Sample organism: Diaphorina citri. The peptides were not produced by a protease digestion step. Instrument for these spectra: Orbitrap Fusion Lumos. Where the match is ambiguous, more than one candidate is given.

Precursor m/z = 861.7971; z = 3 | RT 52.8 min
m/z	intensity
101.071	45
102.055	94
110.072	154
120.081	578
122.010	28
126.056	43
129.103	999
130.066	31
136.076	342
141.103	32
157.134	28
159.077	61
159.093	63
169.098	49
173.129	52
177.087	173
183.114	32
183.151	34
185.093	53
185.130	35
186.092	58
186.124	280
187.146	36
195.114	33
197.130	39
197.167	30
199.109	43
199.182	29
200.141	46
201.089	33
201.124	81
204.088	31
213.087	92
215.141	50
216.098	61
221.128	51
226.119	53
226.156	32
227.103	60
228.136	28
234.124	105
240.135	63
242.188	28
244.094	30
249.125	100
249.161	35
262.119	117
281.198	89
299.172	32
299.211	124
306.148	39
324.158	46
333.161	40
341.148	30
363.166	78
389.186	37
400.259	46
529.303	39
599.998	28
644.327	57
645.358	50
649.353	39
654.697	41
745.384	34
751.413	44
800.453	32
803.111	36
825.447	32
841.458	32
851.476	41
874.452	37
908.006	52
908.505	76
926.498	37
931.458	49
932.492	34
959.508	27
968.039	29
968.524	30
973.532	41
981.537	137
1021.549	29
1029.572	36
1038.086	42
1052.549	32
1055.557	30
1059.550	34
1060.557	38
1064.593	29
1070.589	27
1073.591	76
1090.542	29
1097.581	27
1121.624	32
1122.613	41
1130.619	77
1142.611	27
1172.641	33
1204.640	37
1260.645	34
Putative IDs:
#1 GKITEDTDAKLKTVVTNFLANFTG: 0.99
Calculated mass: 2582.3592 Da | Precursor error: +4.0 ppm | Bonds covered: 16 of 23 | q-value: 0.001 | Organism: Diaphorina citri | Observed mass: 2582.369 Da
Explained peaks:
ion	m/z
y2	177.087
y3	324.158
b2	186.124
b3	299.211
b4	400.259
b5	529.303
b6	644.327
b7	745.384
b9	931.458
b10	1059.550
b11	1172.641
b15(2+)	800.453
b17(2+)	908.006
b18(2+)	981.537
b19(2+)	1038.086
b20(2+)	1073.591
b21(2+)	1130.619
y2-H2O	159.077
y3-H2O	306.148
b2-NH3	169.098
b3-H2O	281.198
b3-H2O(2+)	141.103
b19-NH3(2+)	1029.572
b20-H2O(2+)	1064.593
b21-H2O(2+)	1121.624
int(LAN)	299.172
int(ANF)	333.161
int(TNF)	363.166
imm(E)	102.055
imm(F)	120.081
b17(2+) isotope	908.505
b10 isotope	1060.557